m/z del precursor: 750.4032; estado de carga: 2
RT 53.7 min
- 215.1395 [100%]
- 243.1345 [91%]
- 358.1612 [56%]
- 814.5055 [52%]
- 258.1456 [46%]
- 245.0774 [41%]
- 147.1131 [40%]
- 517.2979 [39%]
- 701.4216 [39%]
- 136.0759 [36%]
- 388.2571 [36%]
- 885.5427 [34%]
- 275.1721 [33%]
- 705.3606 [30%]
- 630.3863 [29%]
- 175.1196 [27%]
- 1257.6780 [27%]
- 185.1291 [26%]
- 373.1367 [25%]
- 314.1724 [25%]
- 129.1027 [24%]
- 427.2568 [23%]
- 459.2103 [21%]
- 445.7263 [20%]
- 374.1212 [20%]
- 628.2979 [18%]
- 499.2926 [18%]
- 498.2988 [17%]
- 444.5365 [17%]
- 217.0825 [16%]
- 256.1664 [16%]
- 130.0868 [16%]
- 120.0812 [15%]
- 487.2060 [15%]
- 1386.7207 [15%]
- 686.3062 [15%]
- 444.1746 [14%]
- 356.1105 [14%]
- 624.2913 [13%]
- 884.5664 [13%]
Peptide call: IEDEQALAIQ(deam)LQK - confident
Precursor mass error: +2.6 ppm
Matched intensity: 82%
Measured neutral mass: 1498.792 Da
Residues the ladder does not order: none
Peak identities: y1-H2O = 129.1027, y1-NH3 = 130.0868, y1 = 147.1131, AL internal = 185.1291, a2 = 215.1395, ED-CO internal = 217.0825, b2 = 243.1345, ED internal = 245.0774, ALA internal = 256.1664, y2-NH3 = 258.1456, y2 = 275.1721, AIQ(deam) internal = 314.1724, EDE-H2O internal = 356.1105, b3 = 358.1612, DEQ internal = 373.1367, EDE internal = 374.1212, y3 = 388.2571, LAIQ(deam) internal = 427.2568, DEQA internal = 444.1746, a4 = 459.2103, b4 = 487.2060, y4-H2O = 499.2926, y4 = 517.2979, y5 = 630.3863, b6 = 686.3062, y6 = 701.4216, y7 = 814.5055, y8 = 885.5427, y11 = 1257.6780, y12 = 1386.7207

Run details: Species of origin: Homo sapiens. Conditions of this sample: clinical group: histologically normal; time: adult; material: heart; extract: basic reversed-phase peptide fractionation; method: basic reversed-phase fractionation, LTQ Orbitrap Elite; fraction: 22. Proteolytic enzyme: trypsin. Peptide fragmentation: HCD.